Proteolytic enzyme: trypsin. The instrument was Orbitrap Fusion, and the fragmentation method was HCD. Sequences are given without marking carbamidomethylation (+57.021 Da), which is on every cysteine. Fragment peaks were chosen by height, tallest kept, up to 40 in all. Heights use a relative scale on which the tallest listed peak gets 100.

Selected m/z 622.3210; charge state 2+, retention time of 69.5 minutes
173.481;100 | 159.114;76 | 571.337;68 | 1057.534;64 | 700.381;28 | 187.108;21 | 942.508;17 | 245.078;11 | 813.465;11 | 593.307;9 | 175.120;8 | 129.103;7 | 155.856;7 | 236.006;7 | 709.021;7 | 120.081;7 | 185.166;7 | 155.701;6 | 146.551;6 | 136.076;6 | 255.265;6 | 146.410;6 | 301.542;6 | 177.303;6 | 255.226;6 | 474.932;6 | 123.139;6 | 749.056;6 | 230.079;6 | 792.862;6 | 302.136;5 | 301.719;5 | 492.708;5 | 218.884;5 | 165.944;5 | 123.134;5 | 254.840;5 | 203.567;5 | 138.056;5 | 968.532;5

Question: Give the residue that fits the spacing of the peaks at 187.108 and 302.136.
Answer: Delta = 115.028; match: aspartate (D) (residue mass 115.027).

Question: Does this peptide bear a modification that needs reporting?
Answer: None.

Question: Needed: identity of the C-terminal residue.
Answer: It is arginine (R).

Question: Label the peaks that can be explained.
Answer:
- 175.120: y1+ +R
- 571.337: y4+ +PWI
- 700.381: y5+ +E
- 813.465: y6+ +L
- 942.508: y7+ +E
- 1057.534: y8+ +D
- 187.108: b2+ +SV
- 302.136: b3+ +D
- 159.114: a2+
- 245.078: int. DE

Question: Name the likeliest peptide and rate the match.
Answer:
1) SVDELEPWIR [confident]

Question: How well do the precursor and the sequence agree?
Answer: The calculated m/z is 622.3195, so the error is +2.4 ppm.

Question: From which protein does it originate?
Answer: Rhodanese-like domain protein (DVU_3037, Q726R9), residues 205 to 214.

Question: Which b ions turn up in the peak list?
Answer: b2 and b3.